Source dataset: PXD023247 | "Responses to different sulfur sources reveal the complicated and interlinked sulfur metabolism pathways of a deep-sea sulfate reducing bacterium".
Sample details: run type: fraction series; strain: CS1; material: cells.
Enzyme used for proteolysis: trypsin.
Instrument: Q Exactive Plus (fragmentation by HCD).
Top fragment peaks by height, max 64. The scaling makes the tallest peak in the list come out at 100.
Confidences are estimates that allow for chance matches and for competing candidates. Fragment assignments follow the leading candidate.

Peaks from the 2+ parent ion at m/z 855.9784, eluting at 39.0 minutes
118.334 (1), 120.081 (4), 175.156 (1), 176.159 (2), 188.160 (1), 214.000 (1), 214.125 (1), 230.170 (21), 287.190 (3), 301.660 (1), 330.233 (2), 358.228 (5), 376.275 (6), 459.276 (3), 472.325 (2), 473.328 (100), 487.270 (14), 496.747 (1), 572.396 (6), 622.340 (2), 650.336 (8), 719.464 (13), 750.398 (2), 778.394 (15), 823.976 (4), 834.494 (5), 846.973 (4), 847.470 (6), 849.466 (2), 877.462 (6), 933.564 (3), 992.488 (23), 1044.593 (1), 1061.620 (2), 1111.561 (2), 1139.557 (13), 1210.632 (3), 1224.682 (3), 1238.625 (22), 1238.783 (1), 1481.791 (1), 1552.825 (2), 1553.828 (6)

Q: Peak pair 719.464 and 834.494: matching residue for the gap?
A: Gap 115.030: aspartate (D), residue mass 115.027.

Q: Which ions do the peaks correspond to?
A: 376.28 y1; 473.33 y2; 572.40 y3; 719.46 y4; 834.49 y5; 933.56 y6; 1061.62 y7; 1224.68 y8; 287.19 b1; 358.23 b2; 487.27 b3; 650.34 b4; 778.39 b5; 877.46 b6; 992.49 b7; 1139.56 b8; 1238.63 b9; 1044.59 y7-NH3; 330.23 a2; 459.28 a3; 622.34 a4; 750.40 a5; 849.47 a6; 1111.56 a8; 1210.63 a9; 846.97 precursor-H2O++; 847.47 precursor-NH3++; 120.08 imm(F); 230.17 intact tag

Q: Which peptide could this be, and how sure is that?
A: (+229.16)-GAEYQVDFVPK(+229.16), confident